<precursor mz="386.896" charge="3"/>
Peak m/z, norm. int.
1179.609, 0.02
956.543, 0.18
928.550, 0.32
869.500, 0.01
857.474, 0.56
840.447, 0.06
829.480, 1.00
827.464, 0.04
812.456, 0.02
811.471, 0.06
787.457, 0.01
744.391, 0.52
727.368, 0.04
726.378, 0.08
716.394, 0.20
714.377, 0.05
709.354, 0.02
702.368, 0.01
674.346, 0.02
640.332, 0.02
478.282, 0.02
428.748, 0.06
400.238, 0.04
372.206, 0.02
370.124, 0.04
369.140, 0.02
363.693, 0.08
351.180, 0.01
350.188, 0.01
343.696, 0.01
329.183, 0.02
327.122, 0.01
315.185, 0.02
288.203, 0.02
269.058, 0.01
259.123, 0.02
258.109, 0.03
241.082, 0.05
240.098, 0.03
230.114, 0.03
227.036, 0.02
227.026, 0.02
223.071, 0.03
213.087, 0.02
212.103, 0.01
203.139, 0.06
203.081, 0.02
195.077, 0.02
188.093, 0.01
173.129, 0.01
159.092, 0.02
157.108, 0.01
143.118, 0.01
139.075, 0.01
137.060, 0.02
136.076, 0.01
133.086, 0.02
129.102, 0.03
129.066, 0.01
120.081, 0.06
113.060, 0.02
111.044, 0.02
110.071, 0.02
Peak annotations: y2 +LA (203.139), b2 2+ +RR (157.108), b3 +S (400.238), b5 2+ +WA (329.183), b6 +S (744.391), b7 +L (857.474), b8 +V (956.543), b5-NH3 (640.332), b6-H2O (726.378), b6-NH3 (727.368), b6-H2O 2+ (363.693), b7-NH3 (840.447), a6 (716.394), a7 (829.480), a8 (928.550), imm W (159.092)
Proposed sequence: RRSWASLVLA (firm)
Mods: none
Molecular formula: C52H87N17O13
Backbone bonds with an ion: 6 of 9
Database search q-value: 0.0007
Protein: Neutral alpha-glucosidase AB (GANAB, Q14697)
Neutral mass: 1157.666 Da
Residues whose order the peaks leave open: W4-A5, L9-A10

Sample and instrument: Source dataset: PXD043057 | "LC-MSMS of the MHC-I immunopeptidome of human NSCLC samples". Taxon: Homo sapiens. Recorded for this sample: material: lung tumor tissue; clinical group: non-small cell lung carcinoma; extract: MHC class I immunoprecipitation (W6/32), eluted peptides. The workflow contained no protease digestion step. Spectra were acquired on orbitrap.